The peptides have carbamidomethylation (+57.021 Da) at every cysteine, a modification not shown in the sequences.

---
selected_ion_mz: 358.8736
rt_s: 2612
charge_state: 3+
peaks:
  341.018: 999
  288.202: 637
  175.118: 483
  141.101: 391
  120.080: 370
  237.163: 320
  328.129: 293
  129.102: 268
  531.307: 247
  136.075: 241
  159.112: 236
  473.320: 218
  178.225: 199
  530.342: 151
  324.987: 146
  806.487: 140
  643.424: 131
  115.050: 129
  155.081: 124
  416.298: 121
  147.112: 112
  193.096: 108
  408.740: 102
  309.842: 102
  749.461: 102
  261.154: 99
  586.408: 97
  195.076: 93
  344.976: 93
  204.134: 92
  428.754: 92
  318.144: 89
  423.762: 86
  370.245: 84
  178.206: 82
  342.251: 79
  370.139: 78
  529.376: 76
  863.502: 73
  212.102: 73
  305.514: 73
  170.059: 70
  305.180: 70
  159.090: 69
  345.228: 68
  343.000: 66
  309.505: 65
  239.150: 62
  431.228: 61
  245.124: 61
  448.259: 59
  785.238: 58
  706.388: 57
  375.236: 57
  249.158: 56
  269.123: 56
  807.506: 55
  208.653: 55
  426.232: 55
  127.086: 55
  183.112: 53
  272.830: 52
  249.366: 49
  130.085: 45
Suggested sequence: NPGYIK[GG]LR (near certain, 99%)
Molecular formula: C48H79N15O13
Calculated mass: 1073.5982 Da
Mass error: +0.7 ppm
Explained intensity: 25%
Bond coverage: 6 of 7
From protein: Prohibitin-2 (PHB2, Q99623)
Location: 245-252
Taxon: Homo sapiens
Observed mass: 1073.599 Da
Residues the ladder does not order: N1-P2
Marked peaks: 136.075 immonium Y | 175.118 y1 | 195.076 b2-17 | 212.102 b2 | 269.123 b3 | 288.202 y2 | 318.144 internal PGY | 431.228 internal PGYI | 530.342 y3 | 643.424 y4 | 806.487 y5 | 863.502 y6

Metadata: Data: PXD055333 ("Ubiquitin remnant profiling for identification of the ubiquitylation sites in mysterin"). Origin (species): Homo sapiens. Sample details: strain: HEK293T; material: cells; genotype: mysterin RING finger mutant (H4014N) overexpression; extract: K-ε-GG ubiquitin remnant peptide enrichment. The enzyme used for digestion was trypsin. The instrument in this experiment was Orbitrap Fusion Lumos; ions were fragmented by HCD.